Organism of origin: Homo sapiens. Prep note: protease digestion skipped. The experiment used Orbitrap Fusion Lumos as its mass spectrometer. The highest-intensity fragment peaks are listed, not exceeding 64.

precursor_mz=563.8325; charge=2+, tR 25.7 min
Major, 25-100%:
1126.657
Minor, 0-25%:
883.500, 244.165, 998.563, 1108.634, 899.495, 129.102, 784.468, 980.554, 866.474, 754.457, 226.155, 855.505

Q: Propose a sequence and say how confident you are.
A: KVDGRVVEPK, 99%

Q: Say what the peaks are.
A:
y1-H2O	129.102
y2-H2O	226.155
y2	244.165
b7	754.457
y7	784.468
a8	855.505
b8-NH3	866.474
b8	883.500
y8	899.495
b9	980.554
y9	998.563
p	1126.657

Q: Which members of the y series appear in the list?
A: y2, y7, y8 and y9.